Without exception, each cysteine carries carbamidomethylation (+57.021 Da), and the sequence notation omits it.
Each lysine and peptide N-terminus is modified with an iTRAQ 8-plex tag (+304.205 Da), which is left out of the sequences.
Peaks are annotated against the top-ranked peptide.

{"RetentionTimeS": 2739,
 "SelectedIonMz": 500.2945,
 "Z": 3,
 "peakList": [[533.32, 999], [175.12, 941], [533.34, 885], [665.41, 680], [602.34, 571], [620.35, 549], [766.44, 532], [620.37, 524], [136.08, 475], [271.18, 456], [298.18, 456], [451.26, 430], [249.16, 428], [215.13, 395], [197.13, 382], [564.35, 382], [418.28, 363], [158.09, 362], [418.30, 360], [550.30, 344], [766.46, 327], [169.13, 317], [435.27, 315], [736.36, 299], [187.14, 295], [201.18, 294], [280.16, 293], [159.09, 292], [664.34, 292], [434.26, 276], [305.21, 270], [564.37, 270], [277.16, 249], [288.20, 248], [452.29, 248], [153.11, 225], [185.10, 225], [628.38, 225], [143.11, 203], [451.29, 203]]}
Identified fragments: 175.12 [y1 +R], 288.20 [y2 +L], 451.26 [y3 +Y], 564.35 [y4 +L], 665.41 [y5 +T], 766.44 [y6 +T], 418.30 [b1 +L], 533.32 [b2 +D], 620.35 [b3 +S], 158.09 [y1-NH3], 271.18 [y2-NH3], 602.34 [b3-H2O], 136.08 [imm(Y)]
Match: LDSLTTLYLR
How sure: very strong, 99%
Modifications: only the fixed ones
Elemental formula: C61[13C]7H115N16[15N]O20
Precursor error: -6.2 ppm
Bond coverage: 9 of 9
Organism: Felis catus
Precursor neutral mass: 1497.862 Da
Order not fixed by the main ion series: none

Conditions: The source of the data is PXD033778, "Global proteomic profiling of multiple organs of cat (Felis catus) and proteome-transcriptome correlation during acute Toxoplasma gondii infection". The sample material stems from Felis catus. Sample details: time: 7 days post-infection. Proteins were digested with trypsin. The mass spectrometer was TripleTOF 5600.